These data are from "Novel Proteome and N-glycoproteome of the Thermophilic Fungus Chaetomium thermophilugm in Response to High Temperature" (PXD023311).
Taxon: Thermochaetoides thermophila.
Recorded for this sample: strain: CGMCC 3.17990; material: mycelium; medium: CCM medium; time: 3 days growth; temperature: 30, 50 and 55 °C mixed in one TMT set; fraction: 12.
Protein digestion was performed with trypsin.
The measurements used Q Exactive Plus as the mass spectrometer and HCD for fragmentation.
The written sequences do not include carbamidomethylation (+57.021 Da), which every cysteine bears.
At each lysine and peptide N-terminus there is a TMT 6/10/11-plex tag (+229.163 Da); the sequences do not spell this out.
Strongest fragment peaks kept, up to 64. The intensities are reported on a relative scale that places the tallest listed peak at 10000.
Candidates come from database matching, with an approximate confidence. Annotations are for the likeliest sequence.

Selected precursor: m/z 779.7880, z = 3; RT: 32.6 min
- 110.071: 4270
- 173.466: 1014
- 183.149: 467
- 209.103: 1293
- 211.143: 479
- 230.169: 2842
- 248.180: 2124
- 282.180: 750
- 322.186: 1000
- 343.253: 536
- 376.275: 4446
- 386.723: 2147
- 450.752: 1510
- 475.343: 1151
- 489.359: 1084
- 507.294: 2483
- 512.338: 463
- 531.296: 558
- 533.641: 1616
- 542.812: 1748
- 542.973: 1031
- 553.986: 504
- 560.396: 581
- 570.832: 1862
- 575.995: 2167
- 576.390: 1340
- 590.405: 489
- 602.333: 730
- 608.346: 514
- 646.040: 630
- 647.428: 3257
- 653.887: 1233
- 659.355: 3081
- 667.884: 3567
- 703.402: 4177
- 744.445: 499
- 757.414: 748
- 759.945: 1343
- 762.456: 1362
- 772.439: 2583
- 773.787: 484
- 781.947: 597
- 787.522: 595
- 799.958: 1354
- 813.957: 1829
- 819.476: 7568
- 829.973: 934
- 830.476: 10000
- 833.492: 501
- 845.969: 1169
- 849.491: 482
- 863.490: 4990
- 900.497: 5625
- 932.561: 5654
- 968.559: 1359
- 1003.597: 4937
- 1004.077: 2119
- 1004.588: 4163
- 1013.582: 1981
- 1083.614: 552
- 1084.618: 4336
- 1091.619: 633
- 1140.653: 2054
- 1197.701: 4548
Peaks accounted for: {"y6+": 819.48, "y7+": 932.56, "b7+": 900.50, "y8+": 1003.60, "b10+": 1197.70, "y1+": 376.28, "b9+": 1084.62, "Imm-H": 110.07, "b12++": 703.40, "b11++": 667.88, "y4+": 647.43, "b5+": 659.36, "tag ion": 230.17, "b6+": 772.44, "y9+": 1140.65, "b8+": 1013.58, "y9++": 570.83, "y5+": 762.46, "y17++": 968.56, "b13++": 759.95, "y3+": 576.39, "internal-HA": 209.10, "y11-H2O++": 653.89, "b15++": 845.97, "y2+": 475.34, "internal-ALH": 322.19, "b4+": 602.33, "y17+++": 646.04, "b3+": 531.30, "y5-H2O+": 744.45, "precursor-H2O+++": 773.79}
Suggested sequence: ATEAGLQIALHAIGDATVK
Probability: 0.99
Modifications: only the fixed ones
Elemental formula: C98[13C]8H179N25[15N]2O31
Intensity explained: 61%
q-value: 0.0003
Source protein: Amidohydrolase 3 domain-containing protein (CTHT_0055500, G0SC11)